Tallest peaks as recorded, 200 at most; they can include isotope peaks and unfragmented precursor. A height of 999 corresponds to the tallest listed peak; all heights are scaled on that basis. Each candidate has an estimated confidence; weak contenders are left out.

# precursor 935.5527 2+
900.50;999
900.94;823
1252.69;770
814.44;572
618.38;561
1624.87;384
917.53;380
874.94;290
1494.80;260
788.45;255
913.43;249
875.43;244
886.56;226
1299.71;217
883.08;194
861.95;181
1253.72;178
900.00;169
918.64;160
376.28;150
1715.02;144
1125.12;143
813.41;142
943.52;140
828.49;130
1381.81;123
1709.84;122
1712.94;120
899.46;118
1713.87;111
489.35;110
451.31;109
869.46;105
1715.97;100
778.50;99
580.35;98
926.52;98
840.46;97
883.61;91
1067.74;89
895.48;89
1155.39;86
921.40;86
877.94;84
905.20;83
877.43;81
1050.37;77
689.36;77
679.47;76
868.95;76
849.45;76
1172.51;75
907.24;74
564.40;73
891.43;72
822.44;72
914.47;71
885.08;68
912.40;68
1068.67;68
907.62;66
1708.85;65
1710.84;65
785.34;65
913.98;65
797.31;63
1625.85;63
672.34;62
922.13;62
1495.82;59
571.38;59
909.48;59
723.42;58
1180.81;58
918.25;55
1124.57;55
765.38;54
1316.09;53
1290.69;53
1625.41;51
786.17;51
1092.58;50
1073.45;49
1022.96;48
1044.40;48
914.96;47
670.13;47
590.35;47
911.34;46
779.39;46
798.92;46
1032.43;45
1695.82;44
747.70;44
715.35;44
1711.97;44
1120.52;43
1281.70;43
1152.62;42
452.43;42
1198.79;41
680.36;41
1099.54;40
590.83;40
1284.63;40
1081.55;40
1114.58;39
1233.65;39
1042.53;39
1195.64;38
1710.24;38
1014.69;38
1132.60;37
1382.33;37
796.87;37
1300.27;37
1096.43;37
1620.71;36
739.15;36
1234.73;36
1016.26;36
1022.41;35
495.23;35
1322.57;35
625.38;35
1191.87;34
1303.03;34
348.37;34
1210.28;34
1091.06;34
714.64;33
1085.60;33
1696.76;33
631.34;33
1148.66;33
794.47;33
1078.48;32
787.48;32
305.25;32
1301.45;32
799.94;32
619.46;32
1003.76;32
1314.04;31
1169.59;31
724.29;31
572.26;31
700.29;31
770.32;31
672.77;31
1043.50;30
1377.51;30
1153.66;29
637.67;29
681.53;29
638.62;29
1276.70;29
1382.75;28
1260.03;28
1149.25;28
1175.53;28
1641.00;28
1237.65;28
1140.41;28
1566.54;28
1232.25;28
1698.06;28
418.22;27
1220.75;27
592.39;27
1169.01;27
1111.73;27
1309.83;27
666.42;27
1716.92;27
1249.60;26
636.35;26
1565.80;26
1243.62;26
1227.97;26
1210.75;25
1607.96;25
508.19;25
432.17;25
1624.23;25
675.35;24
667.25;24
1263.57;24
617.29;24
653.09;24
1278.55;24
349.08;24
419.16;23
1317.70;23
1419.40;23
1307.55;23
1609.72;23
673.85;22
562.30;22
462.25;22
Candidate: [TMTpro]-ALEPLVGTLTPLDAR
Confidence: 99%
Competing matches: -
Modifications: a TMTpro tag on the N-terminus
Chemical formula: C78[13C]7H145N19[15N]2O25
Observed mass: 1869.091 Da
Order taken from the database: P11-D13, A14-R15
Fragment assignments: 571.38 -> y5 | 672.34 -> y6 | 886.56 -> y8 | 943.52 -> y9 | 1042.53 -> y10 | 1252.69 -> y12 | 1381.81 -> y13 | 1494.80 -> y14 | 376.28 -> b1 | 489.35 -> b2 | 618.38 -> b3 | 715.35 -> b4 | 828.49 -> b5 | 1085.60 -> b8 | 1198.79 -> b9 | 1299.71 -> b10 | 1624.87 -> b13 | 869.46 -> y8-NH3 | 1180.81 -> b9-H2O | 590.35 -> a3 | 619.46 -> b3 iso1 | 1043.50 -> y10 iso1 | 1253.72 -> y12 iso1 | 1495.82 -> y14 iso1

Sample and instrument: This sample is of Streptomyces formicae origin. Sample conditions: material: whole-cell biomass; medium: SFM agar; time: 5 days growth. Protease used: trypsin. The instrument in this experiment was Orbitrap Eclipse; ions were fragmented by CID. Fragment m/z values are accurate only to about 0.5.